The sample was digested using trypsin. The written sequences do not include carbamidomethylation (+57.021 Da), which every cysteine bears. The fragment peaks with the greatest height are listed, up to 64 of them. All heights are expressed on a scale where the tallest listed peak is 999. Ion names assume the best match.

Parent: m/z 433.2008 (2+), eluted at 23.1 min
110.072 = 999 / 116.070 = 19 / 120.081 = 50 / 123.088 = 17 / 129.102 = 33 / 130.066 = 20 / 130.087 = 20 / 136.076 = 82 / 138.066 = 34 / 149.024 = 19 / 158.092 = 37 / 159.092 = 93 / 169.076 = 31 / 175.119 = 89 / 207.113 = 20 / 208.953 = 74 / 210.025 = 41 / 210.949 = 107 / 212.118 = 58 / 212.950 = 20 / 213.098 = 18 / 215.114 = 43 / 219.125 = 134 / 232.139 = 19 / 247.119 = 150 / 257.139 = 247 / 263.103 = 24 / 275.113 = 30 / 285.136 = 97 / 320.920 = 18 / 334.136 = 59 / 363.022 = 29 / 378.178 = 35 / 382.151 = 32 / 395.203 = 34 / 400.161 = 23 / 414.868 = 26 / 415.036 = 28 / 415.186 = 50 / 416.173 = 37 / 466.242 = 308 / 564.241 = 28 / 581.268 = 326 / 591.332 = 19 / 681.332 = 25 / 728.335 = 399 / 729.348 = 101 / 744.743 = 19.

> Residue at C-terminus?
That is arginine (R).

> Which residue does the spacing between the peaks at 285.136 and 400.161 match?
Taking the difference yields 115.025, in agreement with aspartate (D), residue mass 115.027.

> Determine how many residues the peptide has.
It has 7 residues.

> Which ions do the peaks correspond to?
y1 +R 175.119
y2 +G 232.139
y3 +Y 395.203
y4 +A 466.242
y5 +D 581.268
y6 +F 728.335
b2 +HF 285.136
b3 +D 400.161
y1-NH3 158.092
y2-NH3 215.114
y3-NH3 378.178
y5-NH3 564.241
b3-H2O 382.151
a2 257.139
internal FD 263.103
Imm-H 110.072
Imm-F 120.081
Imm-Y 136.076

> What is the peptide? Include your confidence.
HFDAYGR
Match confidence: 0.99